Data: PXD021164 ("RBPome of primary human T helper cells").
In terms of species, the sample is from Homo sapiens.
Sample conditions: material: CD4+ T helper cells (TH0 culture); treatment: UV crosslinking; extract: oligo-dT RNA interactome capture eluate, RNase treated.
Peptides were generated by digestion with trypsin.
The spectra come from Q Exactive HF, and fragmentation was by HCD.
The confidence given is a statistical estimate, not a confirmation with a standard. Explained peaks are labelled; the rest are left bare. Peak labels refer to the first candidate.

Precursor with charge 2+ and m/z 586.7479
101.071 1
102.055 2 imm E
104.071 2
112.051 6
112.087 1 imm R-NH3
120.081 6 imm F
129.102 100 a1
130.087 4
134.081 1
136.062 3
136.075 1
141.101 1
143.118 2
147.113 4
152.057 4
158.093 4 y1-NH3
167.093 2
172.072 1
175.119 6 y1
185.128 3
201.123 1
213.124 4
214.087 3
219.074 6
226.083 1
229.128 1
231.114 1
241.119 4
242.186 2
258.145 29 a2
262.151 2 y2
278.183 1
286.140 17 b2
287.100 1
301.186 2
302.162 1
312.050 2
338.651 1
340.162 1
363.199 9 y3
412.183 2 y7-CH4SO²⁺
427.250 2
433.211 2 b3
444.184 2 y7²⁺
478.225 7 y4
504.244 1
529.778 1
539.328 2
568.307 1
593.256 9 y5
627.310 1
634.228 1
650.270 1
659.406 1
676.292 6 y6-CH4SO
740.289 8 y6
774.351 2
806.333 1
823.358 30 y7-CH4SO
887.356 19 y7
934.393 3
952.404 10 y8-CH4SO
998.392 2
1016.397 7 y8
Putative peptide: (cam)-VEFM(ox)DDTSR
Match confidence: 80%